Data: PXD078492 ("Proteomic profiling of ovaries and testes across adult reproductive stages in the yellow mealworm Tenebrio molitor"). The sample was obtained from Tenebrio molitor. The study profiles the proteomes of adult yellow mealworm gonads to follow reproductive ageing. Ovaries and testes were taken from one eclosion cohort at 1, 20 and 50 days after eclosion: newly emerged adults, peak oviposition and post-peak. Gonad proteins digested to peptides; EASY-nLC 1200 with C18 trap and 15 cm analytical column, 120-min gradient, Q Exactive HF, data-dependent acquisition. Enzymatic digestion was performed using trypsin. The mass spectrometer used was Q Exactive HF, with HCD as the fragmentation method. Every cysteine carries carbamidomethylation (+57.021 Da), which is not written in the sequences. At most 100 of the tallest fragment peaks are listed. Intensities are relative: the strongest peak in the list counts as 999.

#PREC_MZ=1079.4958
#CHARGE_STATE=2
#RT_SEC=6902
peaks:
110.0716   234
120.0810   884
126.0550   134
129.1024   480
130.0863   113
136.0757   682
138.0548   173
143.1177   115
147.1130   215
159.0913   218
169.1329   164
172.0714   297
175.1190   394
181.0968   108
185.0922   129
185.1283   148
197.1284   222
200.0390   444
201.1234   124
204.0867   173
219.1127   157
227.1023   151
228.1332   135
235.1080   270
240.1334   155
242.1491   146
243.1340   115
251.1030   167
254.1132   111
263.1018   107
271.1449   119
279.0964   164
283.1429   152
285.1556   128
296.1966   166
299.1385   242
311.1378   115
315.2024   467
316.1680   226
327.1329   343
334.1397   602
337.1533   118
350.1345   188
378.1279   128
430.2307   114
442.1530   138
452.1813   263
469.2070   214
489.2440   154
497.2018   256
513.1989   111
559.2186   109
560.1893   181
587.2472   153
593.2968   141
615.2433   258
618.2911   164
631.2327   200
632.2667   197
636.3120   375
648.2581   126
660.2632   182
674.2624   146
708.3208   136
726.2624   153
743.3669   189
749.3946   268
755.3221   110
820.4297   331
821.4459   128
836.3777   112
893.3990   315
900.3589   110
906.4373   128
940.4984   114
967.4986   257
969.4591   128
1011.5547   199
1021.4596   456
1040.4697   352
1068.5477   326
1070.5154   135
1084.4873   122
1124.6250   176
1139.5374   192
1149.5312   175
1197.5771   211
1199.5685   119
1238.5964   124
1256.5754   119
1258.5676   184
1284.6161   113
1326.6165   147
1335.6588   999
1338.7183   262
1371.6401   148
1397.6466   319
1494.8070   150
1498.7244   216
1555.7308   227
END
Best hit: FADYYYPVVFGGADYDPAK (0.99)
Mods: none | Chemical formula: C105H136N20O30 | Calculated mass: 2156.9731 Da | Mass error: +1.8 ppm | Cleavages seen: 15 of 18 | Protein: Glutathione S-transferase delta (GSTd1, A0A077CXE3) | Precursor neutral mass: 2156.977 Da
Fragment matches: y13 = 1335.6588, imm(F) = 120.0810, imm(Y) = 136.0757, b3 = 334.1397, y1-H2O = 129.1024, y3 = 315.2024, y10 = 1040.4697, y9 = 893.3990, b4 = 497.2018, y14 = 1498.7244, y1 = 147.1130, a4 = 469.2070, y11 = 1139.5374, ADY internal = 350.1345, b5 = 660.2632, PVV internal = 296.1966, b2 = 219.1127, YYYP internal = 587.2472, y5 = 593.2968, y6 = 708.3208, y2-NH3 = 201.1234, y12 = 1238.5964, y4 = 430.2307, y1-NH3 = 130.0863, y8 = 836.3777, ADYY internal = 513.1989